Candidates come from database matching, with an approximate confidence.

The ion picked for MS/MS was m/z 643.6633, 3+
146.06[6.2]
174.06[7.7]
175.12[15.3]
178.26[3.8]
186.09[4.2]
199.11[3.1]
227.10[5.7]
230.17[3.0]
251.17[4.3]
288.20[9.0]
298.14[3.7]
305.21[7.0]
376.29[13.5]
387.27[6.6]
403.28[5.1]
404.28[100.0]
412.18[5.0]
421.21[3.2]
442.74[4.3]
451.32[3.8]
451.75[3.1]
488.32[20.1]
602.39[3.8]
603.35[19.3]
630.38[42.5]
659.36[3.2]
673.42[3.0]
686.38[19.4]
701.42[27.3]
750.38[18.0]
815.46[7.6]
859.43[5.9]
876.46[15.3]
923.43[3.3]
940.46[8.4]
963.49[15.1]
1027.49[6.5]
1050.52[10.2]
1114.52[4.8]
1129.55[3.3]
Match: (tmtpro)-VPEANSSW(kyn)M(ox)DTVIR
Conf.: 90%
Modified residues: a TMTpro tag on the N-terminus, oxidation to kynurenine on W8 and oxidation on M9 | Molecular formula: C76[13C]7H134N20[15N]2O28S | Monoisotopic mass: 1927.9634 Da | Bonds covered: 12 of 13 | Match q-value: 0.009 | Protein match: Dihydrolipoyllysine-residue acetyltransferase component of pyruvate dehydrogenase complex, mitochondrial (Dlat, Q8BMF4) | Organism: Mus musculus | Precursor neutral mass: 1927.968 Da
Identified fragments: 175.12 (y1), 186.09 (int(AN)), 199.11 (int(PE-28)), 227.10 (int(PE)), 288.20 (y2), 298.14 (int(PEA)), 305.21 (tag ion), 376.29 (a1), 387.27 (y3), 404.28 (b1), 412.18 (int(PEAN)), 488.32 (y4), 602.39 (a3), 603.35 (y5), 630.38 (b3), 673.42 (a4), 686.38 (y6-64), 701.42 (b4), 750.38 (y6), 815.46 (b5), 876.46 (y7-64), 923.43 (y7-17), 940.46 (y7), 963.49 (y8-64), 1027.49 (y8), 1050.52 (y9-64), 1114.52 (y9)

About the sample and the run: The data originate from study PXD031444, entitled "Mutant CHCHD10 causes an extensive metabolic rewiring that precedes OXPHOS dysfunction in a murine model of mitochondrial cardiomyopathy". Organism: Mus musculus. Conditions of this sample: material: heart. Protease used: trypsin. MS instrument: Orbitrap Fusion Lumos | fragmentation: HCD.